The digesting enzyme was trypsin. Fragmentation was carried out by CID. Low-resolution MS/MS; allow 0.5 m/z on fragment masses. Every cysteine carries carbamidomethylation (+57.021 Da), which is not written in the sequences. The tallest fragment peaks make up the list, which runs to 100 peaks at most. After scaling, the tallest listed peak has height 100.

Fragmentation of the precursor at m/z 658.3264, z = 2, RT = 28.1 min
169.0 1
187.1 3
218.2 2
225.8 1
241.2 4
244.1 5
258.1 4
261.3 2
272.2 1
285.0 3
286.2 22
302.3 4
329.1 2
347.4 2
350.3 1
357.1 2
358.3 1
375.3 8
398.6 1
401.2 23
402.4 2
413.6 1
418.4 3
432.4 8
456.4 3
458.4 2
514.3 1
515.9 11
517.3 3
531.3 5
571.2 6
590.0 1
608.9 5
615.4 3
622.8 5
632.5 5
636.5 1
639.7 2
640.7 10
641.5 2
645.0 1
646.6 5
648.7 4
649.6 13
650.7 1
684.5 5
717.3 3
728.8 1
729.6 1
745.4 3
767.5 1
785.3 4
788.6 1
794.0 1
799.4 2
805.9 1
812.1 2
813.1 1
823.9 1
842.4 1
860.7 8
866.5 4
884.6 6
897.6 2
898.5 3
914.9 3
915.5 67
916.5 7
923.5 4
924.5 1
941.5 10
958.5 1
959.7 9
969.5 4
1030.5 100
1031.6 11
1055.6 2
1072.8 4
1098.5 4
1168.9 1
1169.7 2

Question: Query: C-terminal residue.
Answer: Lysine [K].

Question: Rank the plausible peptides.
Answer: VWDPTAEVAEAK, 0.90

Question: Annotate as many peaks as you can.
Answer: 218.2: y2, 258.1: a2, 286.2: b2, 329.1: y3-H2O, 401.2: b3, 402.4: b3 M+1, 418.4: y4, 515.9: y10^2+, 517.3: y5, 608.9: y11^2+, 649.6: precursor-H2O^2+, 799.4: b7, 915.5: y9, 916.5: y9 M+1, 941.5: a9, 969.5: b9, 1030.5: y10, 1031.6: y10 M+1, 1098.5: b10, 1169.7: b11

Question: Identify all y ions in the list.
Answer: y2, y4, y5, y9, y10 and y11.

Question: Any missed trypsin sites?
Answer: Missed sites: 0.

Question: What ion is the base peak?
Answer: That peak, m/z 1030.5, is y10: the last 10 residues (DPTAEVAEAK), charge 1+.